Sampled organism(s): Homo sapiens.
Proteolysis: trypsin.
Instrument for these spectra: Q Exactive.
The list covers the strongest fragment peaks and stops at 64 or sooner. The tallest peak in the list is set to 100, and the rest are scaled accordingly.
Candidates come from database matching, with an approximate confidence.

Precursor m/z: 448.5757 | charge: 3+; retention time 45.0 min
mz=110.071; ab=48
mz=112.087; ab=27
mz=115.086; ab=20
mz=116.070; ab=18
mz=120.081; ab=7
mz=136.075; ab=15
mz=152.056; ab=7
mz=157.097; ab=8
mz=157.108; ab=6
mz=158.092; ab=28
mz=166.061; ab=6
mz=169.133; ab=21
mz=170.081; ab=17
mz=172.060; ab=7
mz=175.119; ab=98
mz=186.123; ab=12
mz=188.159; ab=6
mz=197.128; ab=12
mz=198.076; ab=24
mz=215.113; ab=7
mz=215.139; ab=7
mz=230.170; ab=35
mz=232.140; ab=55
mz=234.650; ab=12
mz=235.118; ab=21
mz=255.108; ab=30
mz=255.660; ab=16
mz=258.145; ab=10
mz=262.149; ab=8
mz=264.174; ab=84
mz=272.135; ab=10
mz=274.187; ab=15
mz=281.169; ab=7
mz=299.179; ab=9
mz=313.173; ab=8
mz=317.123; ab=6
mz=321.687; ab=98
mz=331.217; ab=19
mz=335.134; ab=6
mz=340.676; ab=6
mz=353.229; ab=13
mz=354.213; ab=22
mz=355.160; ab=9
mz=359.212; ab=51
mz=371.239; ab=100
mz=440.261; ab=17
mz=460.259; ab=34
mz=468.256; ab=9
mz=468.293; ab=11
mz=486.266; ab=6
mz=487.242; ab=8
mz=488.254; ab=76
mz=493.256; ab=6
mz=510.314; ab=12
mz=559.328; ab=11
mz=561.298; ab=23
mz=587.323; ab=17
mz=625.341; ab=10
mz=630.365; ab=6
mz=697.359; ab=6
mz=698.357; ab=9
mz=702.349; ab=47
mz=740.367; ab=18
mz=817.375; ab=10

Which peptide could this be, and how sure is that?
(tmt)-EEVN(deam)DRPVR 99%

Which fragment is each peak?
R-NH3 immonium = 112.087 | y1-H2O = 157.108 | y1-NH3 = 158.092 | int(PV-CO) = 169.133 | y1 = 175.119 | y3++ = 186.123 | int(PV) = 197.128 | cleaved tag = 230.170 | y4-NH3++ = 255.660 | y4++ = 264.174 | int(DR) = 272.135 | y2 = 274.187 | y5-NH3++ = 313.173 | y5++ = 321.687 | a1 = 331.217 | y3-H2O = 353.229 | y3-NH3 = 354.213 | b1 = 359.212 | y3 = 371.239 | a2 = 460.259 | int(DRPV) = 468.256 | b6++ = 487.242 | b2 = 488.254 | y8++ = 493.256 | y4-NH3 = 510.314 | a3 = 559.328 | b3 = 587.323 | y5-NH3 = 625.341 | b4 = 702.349 | y6-NH3 = 740.367 | b5 = 817.375

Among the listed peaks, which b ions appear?
b1, b2, b3, b4, b5 and b6.

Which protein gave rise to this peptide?
Protein PRRC2C (PRRC2C, Q9Y520), residues 1003 to 1011.

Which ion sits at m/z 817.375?
m/z 817.375, ion b5, the first 5 residues (EEVND), charge 1+.